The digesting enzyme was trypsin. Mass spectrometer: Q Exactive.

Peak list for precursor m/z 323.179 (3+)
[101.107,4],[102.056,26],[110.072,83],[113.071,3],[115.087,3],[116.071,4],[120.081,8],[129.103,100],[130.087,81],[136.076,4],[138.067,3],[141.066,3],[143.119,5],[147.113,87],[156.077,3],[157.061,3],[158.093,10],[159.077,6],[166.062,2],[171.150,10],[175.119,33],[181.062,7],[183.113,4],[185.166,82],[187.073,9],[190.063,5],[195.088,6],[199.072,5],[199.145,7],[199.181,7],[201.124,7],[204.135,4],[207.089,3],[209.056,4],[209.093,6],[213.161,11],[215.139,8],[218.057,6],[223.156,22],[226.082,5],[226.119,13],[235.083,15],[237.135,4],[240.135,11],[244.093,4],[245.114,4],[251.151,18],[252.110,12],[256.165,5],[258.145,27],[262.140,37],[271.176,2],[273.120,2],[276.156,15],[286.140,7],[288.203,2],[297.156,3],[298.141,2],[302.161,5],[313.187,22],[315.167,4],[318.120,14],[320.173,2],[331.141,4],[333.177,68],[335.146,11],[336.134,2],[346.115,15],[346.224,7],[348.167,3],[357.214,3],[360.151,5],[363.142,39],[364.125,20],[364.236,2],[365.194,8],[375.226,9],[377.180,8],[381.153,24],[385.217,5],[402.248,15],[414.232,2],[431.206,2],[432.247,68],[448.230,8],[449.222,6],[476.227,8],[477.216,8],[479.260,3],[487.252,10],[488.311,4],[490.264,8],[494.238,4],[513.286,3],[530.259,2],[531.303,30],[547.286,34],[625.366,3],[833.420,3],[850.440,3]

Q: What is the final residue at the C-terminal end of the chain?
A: Lysine (K)

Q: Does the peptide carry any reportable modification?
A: No, none to report.

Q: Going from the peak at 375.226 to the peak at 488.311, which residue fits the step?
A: Observed difference: 113.085. Matching residue: leucine or isoleucine (L/I). Residue mass: 113.084.

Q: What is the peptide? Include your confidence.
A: VENHLIDK
Confidence: high, 99%
Close rivals: nothing close

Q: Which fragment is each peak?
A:
129.10 → y(1)-H2O
147.11 → y(1)
110.07 → imm H
130.09 → y(1)-NH3
363.14 → int. ENH-H2O
262.14 → y(2)
102.06 → imm E
381.15 → int. ENH
313.19 → y(5)++
375.23 → y(3)
365.19 → int. NHL
201.12 → a(2)
315.17 → a(3)
488.31 → y(4)
101.11 → imm K
494.24 → int. ENHL
245.11 → y(2)-NH3
357.21 → y(3)-H2O
625.37 → y(5)
850.44 → y(7)-H2O
479.26 → int. HLID
297.16 → b(5)++
364.24 → int. HLI

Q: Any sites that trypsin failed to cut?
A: No site was missed.

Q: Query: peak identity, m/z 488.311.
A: Assignment for m/z 488.311: y(4), i.e. the last 4 residues (LIDK), charge 1+.

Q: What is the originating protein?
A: HAMP domain protein (TPHV1_70002, A0A0B7GWS7, Treponema phagedenis), residues 58 to 65 (not unique: other genes encoding it, 1).